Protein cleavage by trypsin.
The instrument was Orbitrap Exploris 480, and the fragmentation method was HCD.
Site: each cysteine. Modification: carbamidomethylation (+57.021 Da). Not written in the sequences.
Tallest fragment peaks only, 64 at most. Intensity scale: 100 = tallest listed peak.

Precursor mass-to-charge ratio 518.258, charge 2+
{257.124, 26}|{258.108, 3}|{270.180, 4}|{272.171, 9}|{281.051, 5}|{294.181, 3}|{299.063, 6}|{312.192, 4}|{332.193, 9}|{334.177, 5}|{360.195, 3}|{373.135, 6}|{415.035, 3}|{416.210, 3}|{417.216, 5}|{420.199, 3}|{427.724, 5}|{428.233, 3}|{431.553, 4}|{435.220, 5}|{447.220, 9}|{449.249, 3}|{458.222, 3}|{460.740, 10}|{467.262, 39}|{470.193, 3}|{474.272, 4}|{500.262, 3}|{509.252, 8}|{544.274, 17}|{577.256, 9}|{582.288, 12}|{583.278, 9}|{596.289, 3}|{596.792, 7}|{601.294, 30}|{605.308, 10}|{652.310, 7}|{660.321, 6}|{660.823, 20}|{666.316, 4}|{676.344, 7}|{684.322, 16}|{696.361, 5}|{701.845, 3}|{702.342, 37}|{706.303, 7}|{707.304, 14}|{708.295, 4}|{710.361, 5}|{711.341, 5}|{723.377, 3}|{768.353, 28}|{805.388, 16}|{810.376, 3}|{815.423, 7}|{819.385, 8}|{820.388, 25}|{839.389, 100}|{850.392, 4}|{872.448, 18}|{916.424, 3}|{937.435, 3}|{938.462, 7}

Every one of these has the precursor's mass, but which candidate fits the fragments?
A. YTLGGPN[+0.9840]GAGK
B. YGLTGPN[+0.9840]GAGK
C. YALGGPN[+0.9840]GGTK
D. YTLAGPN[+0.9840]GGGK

B (YGLTGPN[+0.9840]GAGK). Matched b and y ions stand at 6 for A, 9 for B, 1 for C and 1 for D.

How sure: 99%
Assignments: 332.193 -> y4 | 334.177 -> b3 | 417.216 -> b4-H2O | 427.724 -> y10-H2O^2 | 435.220 -> b4 | 447.220 -> y5 | 509.252 -> precursor-H2O^2 | 544.274 -> y6 | 601.294 -> y7 | 702.342 -> y8 | 815.423 -> y9 | 872.448 -> y10